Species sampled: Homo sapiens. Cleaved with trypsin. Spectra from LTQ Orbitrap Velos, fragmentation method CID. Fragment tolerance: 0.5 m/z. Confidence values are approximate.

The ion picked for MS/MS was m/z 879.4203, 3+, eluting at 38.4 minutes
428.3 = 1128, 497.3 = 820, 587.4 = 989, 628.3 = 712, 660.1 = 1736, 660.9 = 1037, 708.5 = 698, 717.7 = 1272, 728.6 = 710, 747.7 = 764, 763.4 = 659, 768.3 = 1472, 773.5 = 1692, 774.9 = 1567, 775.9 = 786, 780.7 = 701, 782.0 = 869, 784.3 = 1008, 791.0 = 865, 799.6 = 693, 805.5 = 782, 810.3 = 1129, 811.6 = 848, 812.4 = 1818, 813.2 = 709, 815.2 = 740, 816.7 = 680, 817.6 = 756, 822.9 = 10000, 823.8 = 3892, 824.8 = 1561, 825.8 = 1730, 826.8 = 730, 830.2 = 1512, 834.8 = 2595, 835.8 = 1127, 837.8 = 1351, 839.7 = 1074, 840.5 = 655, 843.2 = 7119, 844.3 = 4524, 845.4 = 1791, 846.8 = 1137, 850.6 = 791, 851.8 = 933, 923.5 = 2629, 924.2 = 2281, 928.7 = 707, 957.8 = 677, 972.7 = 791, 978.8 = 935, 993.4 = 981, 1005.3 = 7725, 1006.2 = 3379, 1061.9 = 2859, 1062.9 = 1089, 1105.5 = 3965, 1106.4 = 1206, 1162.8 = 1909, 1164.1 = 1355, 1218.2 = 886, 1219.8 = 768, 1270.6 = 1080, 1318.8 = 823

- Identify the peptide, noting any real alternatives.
  PSQDSLYSDPLDSTSAQAGEGVQRK, 0.99

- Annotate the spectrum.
  587.4,y5
773.5,y7
972.7,y9
1318.8,y13
717.7,y14^2
822.9,y16^2
1005.3,y19^2
1061.9,y20^2
1105.5,y21^2
1162.8,y22^2
428.3,b4
628.3,b6
993.4,b9
763.4,a7
497.3,b5-18 or b9^2
660.1,y13^2 or b12^2
923.5,y18^2 or b18-18^2